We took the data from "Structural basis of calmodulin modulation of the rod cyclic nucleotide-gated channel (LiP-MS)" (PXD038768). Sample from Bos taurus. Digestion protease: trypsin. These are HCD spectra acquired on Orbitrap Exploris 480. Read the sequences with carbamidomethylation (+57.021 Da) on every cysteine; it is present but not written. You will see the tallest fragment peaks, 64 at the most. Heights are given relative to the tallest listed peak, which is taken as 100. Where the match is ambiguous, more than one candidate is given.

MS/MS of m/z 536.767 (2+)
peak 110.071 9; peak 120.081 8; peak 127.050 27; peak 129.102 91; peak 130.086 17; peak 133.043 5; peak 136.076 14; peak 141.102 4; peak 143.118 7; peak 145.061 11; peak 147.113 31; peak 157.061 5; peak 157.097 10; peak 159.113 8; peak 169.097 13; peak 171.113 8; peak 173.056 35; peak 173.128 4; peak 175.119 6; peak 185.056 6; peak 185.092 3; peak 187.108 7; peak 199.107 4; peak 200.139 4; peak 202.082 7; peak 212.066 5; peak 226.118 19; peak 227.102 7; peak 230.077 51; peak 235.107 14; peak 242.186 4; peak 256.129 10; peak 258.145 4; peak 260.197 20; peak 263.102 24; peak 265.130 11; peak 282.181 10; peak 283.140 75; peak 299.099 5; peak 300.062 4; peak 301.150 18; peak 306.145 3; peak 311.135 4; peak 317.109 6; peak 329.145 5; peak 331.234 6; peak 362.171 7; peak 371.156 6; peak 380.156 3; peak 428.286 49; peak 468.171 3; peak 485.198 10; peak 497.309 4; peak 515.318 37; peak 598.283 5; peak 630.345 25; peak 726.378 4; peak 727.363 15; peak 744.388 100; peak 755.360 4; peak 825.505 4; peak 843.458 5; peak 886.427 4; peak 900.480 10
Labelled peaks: y1 (147.113), y2 (260.197), y3 (331.234), y4 (428.286), y5 (515.318), y6 (630.345), y7 (744.388), y8 (843.458), y9 (900.480), b2 (173.056), b3 (230.077), b4 (329.145), y1-H2O (129.102), y1-NH3 (130.086), y2-H2O (242.186), y5-H2O (497.309), y7-H2O (726.378), y7-NH3 (727.363), b3-H2O (212.066), b4-H2O (311.135), a2 (145.061), a3 (202.082), a4 (301.150), int. PA-CO (141.102), int. GV (157.097), int. PA (169.097), int. SP (185.092), int. SPA (256.129), int. PAL (282.181), int. NDS-H2O (299.099), int. NDS (317.109), int. DSPA (371.156)
Match: GDGVNDSPALK
Confidence: confident, 99%
Modifications: none; Chemical formula: C44H73N13O18; Theoretical neutral mass: 1071.5197 Da; Share of listed intensity explained: 66%; Bonds covered: 9 of 10; Neutral mass: 1071.519 Da